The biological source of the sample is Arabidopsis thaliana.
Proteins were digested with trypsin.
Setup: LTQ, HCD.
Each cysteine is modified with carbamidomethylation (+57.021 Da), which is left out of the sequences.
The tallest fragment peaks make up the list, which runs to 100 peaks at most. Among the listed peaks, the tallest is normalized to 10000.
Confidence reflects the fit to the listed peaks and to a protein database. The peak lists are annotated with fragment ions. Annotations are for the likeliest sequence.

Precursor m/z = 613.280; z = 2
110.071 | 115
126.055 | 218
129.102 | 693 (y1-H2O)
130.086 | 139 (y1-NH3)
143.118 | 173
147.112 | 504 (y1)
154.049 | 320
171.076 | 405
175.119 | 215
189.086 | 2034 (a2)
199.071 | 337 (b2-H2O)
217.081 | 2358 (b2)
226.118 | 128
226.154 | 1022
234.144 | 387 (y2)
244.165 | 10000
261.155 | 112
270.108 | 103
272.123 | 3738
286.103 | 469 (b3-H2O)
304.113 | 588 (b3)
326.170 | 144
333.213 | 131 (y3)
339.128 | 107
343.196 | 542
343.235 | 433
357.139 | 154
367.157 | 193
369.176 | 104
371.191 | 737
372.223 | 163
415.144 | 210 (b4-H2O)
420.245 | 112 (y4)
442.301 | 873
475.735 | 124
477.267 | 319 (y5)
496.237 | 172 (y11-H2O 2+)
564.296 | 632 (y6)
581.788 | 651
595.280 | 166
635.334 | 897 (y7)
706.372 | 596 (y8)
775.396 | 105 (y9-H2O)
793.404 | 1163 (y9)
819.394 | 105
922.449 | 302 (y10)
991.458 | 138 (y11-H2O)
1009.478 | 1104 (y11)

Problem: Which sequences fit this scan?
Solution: SESESAASGSVSK (confident, 99%)

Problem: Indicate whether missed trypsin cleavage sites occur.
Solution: No site was missed.

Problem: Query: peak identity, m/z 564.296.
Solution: The signal at m/z 564.296 corresponds to y6, namely the last 6 residues (SGSVSK), charge 1+.

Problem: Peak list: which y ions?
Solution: y1, y2, y3, y4, y5, y6, y7, y8, y9, y10 and y11.